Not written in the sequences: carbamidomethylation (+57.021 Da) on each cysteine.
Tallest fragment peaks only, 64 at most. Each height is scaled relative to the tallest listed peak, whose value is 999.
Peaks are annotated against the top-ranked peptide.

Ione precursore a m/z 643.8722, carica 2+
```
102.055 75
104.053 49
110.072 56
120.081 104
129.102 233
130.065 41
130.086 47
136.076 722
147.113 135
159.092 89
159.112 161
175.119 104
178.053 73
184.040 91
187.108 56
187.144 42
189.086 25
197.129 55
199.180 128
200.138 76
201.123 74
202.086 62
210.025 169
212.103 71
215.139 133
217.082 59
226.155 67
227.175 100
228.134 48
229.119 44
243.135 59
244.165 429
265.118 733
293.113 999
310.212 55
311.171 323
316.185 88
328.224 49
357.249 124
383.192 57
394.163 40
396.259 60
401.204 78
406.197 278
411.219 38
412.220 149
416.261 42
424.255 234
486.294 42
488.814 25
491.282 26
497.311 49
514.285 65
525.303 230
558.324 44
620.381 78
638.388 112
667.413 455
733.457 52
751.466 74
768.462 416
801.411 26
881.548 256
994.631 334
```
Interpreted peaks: 147.113 y1 +K, 244.165 y2 +P, 357.249 y3 +I, 667.413 y6 +PNV, 768.462 y7 +T, 881.548 y8 +L, 994.631 y9 +L, 293.113 b2 +YE, 406.197 b3 +L, 129.102 y1-H2O, 130.086 y1-NH3, 226.155 y2-H2O, 488.814 y9-H2O(2+), 265.118 a2, 187.144 internal-LT-CO, 197.129 internal-LT-H2O, 199.180 internal-LL-CO, 212.103 internal-PN, 215.139 internal-LT, 227.175 internal-LL, 243.135 internal-EL, 310.212 internal-VIP, 311.171 internal-PNV, 328.224 internal-LLT, 412.220 internal-TPNV, 424.255 internal-PNVI, 102.055 E immonium, 136.076 Y immonium
Assignment: YELLTPNVIPK, near certain, 99%
Modifications: none; Order not shown by the fragments: Y1-E2, P6-V8

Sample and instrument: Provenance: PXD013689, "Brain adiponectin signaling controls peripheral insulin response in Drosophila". The biological material was derived from Drosophila melanogaster. Sample details: material: whole larvae lysate; extract: anti-Myc immunoprecipitation. enzyme=trypsin. Instrument of acquisition: Q Exactive.